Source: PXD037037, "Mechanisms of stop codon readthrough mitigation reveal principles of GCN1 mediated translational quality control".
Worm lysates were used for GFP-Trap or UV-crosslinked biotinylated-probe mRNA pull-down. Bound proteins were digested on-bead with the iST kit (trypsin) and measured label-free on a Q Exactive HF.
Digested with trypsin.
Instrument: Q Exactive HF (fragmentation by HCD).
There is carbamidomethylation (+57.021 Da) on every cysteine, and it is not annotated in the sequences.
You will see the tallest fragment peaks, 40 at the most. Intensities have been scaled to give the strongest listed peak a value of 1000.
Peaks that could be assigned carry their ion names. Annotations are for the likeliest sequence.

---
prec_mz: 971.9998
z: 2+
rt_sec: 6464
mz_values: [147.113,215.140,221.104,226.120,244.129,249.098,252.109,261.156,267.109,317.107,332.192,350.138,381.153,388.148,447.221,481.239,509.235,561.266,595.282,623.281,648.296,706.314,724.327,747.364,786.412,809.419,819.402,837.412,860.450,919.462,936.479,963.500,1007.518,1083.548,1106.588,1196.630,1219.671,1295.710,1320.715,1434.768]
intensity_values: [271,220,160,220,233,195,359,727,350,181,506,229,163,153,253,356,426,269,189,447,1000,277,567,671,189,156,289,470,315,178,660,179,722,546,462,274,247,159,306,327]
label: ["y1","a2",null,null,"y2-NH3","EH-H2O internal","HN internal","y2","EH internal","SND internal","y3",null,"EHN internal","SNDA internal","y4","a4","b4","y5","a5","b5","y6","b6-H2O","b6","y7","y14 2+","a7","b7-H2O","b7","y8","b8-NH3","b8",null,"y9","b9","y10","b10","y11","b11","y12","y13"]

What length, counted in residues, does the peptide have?
Residue count: 17.

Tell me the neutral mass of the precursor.
The calculation (m/z − 1.00728) × 2 returns 1941.985 Da.

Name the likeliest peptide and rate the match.
IEEHNTLVFIVSNDANK, 99%

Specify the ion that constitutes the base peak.
The annotation at m/z 648.296 is y6, which stands for the last 6 residues (SNDANK), charge 1+.

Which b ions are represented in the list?
b4, b5, b6, b7, b8, b9, b10 and b11.

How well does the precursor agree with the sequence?
The calculated value is m/z 971.9971, and the resulting error is +2.8 ppm.